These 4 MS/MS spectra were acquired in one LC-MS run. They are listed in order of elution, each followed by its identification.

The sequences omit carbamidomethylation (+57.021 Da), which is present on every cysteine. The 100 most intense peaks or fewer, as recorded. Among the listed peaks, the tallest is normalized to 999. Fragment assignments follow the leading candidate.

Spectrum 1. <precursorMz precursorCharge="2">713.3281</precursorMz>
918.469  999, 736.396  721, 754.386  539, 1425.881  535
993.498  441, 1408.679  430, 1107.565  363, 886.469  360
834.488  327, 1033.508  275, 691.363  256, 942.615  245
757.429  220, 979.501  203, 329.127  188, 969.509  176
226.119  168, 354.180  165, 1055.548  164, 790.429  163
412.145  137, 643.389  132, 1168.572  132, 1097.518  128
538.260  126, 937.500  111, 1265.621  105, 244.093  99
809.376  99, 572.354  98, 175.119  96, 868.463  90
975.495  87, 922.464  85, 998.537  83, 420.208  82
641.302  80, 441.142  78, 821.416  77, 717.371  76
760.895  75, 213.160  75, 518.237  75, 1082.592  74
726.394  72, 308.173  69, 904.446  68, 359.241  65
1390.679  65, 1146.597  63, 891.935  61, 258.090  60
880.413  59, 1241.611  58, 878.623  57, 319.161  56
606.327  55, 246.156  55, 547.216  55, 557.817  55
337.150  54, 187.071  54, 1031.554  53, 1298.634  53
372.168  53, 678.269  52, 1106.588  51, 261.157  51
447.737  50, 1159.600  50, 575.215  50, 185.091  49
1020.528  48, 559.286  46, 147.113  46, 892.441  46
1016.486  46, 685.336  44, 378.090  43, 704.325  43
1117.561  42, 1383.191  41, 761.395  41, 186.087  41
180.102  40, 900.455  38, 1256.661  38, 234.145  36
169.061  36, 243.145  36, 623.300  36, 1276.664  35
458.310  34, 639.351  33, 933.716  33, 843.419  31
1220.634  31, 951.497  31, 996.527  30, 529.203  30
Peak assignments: y1 at 147.11 | b2 at 258.09 | y3 at 319.16 | b3 at 329.13 | y4 at 420.21 | y7 at 691.36 | p-H2O++ at 704.33 | y8 at 790.43 | y9 at 937.50 | y10 at 1097.52 | y11 at 1168.57 | y12 at 1265.62
ID: CPACFVGTITGDK
Confidence in the match: strong, 90%
Likely co-fragmented peptide: FSHPTALPQQIPSQQLMSK (3+), giving y2 at 234.15 | b3 at 372.17 | y5 at 606.33 | b6 at 641.30 | b7 at 754.39 | y7 at 821.42 | y8 at 918.47 | b9 at 979.50 | y9 at 1031.55 | b10 at 1107.57 | b11 at 1220.63

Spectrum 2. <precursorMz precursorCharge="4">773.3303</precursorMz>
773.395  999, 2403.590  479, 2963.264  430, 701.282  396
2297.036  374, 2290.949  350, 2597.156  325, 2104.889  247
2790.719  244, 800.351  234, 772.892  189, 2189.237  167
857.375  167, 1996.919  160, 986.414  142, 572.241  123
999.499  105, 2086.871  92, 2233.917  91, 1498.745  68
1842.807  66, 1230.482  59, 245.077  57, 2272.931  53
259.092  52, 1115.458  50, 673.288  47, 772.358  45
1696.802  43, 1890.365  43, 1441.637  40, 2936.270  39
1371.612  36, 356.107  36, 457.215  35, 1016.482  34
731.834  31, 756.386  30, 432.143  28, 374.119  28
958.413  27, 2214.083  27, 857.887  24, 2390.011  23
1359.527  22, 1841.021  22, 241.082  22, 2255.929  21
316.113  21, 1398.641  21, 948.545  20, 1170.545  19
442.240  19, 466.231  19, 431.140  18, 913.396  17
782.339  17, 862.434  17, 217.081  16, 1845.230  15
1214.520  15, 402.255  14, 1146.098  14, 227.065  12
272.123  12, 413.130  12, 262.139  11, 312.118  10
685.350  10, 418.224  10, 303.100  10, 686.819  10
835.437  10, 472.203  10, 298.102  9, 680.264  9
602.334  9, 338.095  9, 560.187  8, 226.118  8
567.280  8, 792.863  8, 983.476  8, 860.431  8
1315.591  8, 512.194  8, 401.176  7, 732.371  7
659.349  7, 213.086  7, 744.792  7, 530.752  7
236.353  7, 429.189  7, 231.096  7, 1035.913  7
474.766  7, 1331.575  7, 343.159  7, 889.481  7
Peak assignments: internal EAA at 272.12 | internal GEE-H2O at 298.10 | internal GEE at 316.11 | internal AAEA at 343.16 | internal EDE-H2O at 356.11 | internal EDE at 374.12 | y3 at 402.26 | b9++ at 429.19 | internal GEDE at 431.14 | b5 at 457.22 | y8++ at 466.23 | y9++ at 530.75 | b6 at 572.24 | y5 at 602.33 | a7 at 673.29 | b13++ at 680.26 | b7 at 701.28 | b14++ at 744.79 | a8 at 772.36 | b8-H2O at 782.34 | y15-H2O++ at 792.86 | b8 at 800.35 | b9 at 857.38 | a10 at 958.41 | b10 at 986.41 | b11 at 1115.46 | b12 at 1230.48 | b13 at 1359.53 | y17-H2O at 1842.81 | y19-H2O at 2086.87 | y19 at 2104.89 | y20 at 2233.92 | y21-H2O at 2272.93 | y21 at 2290.95 | y22 at 2390.01
ID: RGGGEDEVGEEDEEAAEAEAEAEEAERAR
Confidence in the match: very strong, 99%

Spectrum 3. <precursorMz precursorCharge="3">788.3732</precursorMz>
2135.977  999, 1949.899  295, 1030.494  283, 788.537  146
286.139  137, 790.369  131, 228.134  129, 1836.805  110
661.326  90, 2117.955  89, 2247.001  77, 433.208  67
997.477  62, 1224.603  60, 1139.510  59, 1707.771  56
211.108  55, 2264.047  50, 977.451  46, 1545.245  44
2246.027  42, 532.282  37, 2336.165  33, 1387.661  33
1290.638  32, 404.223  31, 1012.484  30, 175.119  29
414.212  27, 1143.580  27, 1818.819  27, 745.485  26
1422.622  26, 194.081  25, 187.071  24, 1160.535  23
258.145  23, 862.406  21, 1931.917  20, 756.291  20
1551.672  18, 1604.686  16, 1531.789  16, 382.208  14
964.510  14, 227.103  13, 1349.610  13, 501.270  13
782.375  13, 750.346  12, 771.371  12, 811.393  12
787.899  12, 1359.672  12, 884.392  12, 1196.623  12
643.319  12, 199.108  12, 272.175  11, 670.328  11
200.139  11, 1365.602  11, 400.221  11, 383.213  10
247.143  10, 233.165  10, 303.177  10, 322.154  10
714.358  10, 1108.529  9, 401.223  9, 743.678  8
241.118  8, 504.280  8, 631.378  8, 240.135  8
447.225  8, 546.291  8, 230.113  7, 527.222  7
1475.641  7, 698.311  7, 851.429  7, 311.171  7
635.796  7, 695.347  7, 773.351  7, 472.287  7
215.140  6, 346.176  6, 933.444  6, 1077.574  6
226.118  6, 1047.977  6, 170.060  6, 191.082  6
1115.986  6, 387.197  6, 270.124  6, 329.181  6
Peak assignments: y1 at 175.12 | internal PE-CO at 199.11 | a2 at 200.14 | b2-NH3 at 211.11 | internal PE at 227.10 | b2 at 228.13 | internal QT at 230.11 | y2 at 303.18 | y3-NH3 at 387.20 | y3 at 404.22 | b3 at 414.21 | y4 at 532.28 | y5-H2O at 643.32 | y5 at 661.33 | p-H2O+++ at 782.38 | y6 at 790.37 | y8 at 1139.51 | b10 at 1224.60 | a11 at 1359.67 | y10 at 1365.60 | b11 at 1387.66 | y11 at 1422.62 | y12 at 1551.67 | y13 at 1707.77 | y14-H2O at 1818.82 | y14 at 1836.81 | y15 at 1949.90 | y16-H2O at 2117.96 | y16 at 2135.98 | y17-H2O at 2246.03 | y17-NH3 at 2247.00 | y17 at 2264.05
ID: VQWIEREGPEYWEEQTQR
Confidence in the match: very strong, 99%
Likely co-fragmented peptide: DAVFIPAGWDNDKK (2+), giving b2 at 187.07 | b3 at 286.14 | b4 at 433.21 | y4 at 504.28 | b5 at 546.29 | y7 at 862.41 | y8 at 933.44 | y9 at 1030.49 | y10 at 1143.58 | y11 at 1290.64

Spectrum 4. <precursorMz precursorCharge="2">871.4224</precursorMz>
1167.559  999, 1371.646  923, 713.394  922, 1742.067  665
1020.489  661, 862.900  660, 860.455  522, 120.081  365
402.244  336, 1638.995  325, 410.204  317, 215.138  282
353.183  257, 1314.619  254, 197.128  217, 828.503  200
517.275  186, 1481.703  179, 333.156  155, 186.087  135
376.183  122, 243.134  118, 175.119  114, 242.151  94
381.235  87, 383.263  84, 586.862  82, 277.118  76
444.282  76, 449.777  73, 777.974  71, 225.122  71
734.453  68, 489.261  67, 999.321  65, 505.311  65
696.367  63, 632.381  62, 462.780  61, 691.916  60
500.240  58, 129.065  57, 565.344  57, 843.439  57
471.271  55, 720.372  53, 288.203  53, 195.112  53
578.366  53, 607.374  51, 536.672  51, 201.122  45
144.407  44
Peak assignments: immonium F at 120.08 | y1 at 175.12 | internal QG at 186.09 | internal PV at 197.13 | a2 at 215.14 | b2-H2O at 225.12 | internal IQ at 242.15 | b2 at 243.13 | y2 at 288.20 | internal QGF at 333.16 | b3-H2O at 353.18 | y3 at 402.24 | b4-H2O at 410.20 | y4-NH3 at 500.24 | y4 at 517.28 | y6-NH3 at 696.37 | y6 at 713.39 | y7-NH3 at 843.44 | y7 at 860.46 | p-NH3++ at 862.90 | y8 at 1020.49 | y9 at 1167.56 | y10 at 1314.62 | y11 at 1371.65 | y12-H2O at 1481.70
ID: EIQGFFCFPVDNLR
Confidence in the match: very strong, 99%

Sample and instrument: The biological material was derived from Rattus norvegicus. The study tests whether the 2-phenyloxazole compound PHOX15, which inhibits tau aggregation and the tau kinases GSK3β and Cdk5, changes protein levels and phosphorylation in neuronal cells. Neuronally differentiated rat PC12 cells were treated with PHOX15 or DMSO carrier and analysed by label-free proteomics and TiO2-enriched phosphoproteomics. NGF-differentiated PC12 cells were lysed in 8 M urea, reduced, alkylated and digested with trypsin/Lys-C; phosphopeptides were enriched with TiO2. Nano-LC on a PepMap C18 column, 180 min gradient, Q Exactive, label-free quantification. Digest: trypsin. For these measurements the instrument was Q Exactive.